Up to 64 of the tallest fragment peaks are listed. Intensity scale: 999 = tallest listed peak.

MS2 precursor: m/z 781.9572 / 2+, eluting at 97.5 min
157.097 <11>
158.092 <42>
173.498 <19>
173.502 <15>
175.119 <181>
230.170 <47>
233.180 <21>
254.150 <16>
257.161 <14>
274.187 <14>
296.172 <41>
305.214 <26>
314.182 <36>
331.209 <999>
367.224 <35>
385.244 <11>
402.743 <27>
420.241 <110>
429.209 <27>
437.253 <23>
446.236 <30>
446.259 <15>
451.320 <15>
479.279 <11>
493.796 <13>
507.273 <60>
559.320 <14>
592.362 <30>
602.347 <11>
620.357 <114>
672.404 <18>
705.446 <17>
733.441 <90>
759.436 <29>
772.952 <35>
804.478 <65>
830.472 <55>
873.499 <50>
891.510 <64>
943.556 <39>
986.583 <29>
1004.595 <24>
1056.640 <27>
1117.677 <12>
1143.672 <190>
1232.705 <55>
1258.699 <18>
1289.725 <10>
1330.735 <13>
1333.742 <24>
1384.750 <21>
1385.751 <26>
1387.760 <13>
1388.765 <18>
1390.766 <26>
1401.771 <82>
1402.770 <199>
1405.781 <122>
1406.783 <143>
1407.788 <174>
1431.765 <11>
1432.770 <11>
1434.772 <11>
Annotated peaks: GV internal at 157.10, y1-NH3 at 158.09, y1 at 175.12, y2-NH3 at 257.16, y2 at 274.19, cleaved tag at 305.21, y3-NH3 at 314.18, y3 at 331.21, SLLA internal at 385.24, b1 at 420.24, y4-NH3 at 429.21, y4 at 446.24, a2 at 479.28, b2 at 507.27, y5 at 559.32, a3 at 592.36, b3-H2O at 602.35, b3 at 620.36, y6 at 672.40, a4 at 705.45, b4 at 733.44, y7 at 759.44, prec-H2O^2 at 772.95, b5 at 804.48, y8 at 830.47, b6-H2O at 873.50, b6 at 891.51, y9 at 943.56, b7-H2O at 986.58, b7 at 1004.60, y10 at 1056.64, b8 at 1117.68, y11 at 1143.67, b9 at 1232.71, b10 at 1289.73
Assignment: [+304.2071]-DSLLASLLDGVR
Conf.: near certain
Alternative assignments: n/a
Modifications: a TMTpro tag on the N-terminus | Calculated monoisotopic mass: 1561.9000 Da | Matched intensity: 68% | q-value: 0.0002 | Source protein: DnaJ heat shock protein family (Hsp40) member C13 (Dnajc13, A0A8I6AFJ7) | Position in protein: 312-323 | Protein's organism: Rattus norvegicus | Observed mass: 1561.900 Da | Residues whose order the peaks leave open: none

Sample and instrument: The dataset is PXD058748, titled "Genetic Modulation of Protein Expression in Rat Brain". The origin of the sample is Rattus norvegicus. The sample: material: whole brain. Enzyme used for proteolysis: trypsin. Acquisition: HCD on Orbitrap Fusion.